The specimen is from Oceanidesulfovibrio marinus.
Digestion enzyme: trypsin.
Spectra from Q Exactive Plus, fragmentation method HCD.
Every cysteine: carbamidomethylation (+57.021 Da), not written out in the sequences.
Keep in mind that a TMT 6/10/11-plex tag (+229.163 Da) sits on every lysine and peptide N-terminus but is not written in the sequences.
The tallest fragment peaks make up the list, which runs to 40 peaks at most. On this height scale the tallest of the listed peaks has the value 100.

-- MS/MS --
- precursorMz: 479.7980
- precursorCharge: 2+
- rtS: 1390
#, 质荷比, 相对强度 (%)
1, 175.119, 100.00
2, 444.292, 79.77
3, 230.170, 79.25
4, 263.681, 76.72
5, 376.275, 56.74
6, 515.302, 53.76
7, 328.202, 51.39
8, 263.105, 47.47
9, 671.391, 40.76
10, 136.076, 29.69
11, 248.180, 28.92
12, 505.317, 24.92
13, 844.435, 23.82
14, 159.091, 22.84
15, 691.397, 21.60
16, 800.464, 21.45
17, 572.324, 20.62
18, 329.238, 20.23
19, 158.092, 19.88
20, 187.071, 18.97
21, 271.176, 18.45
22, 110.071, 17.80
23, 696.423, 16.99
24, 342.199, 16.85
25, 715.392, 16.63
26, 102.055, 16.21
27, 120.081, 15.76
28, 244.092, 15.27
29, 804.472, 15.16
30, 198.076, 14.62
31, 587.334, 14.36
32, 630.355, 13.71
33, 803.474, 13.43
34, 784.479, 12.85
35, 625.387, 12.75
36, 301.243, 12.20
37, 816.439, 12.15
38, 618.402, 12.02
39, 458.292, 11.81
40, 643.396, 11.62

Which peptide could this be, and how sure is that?
VAN(deam)GVLR
Confidence: 0.98
Other candidates: none found

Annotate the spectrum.
y1 (175.12), y4 (444.29), whole tag (230.17), b3 (515.30), b5 (671.39), b4 (572.32), b1 (329.24), y1-NH3 (158.09), y2-NH3 (271.18), int AN(deam)G (244.09), y6 (630.36), b6 (784.48), a1 (301.24), a5 (643.40)

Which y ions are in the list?
y1, y4 and y6.

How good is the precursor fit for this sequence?
Error in ppm: +0.4 (calculated m/z 479.7978).

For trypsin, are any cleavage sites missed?
Missed sites: 0.

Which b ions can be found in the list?
b1, b3, b4, b5 and b6.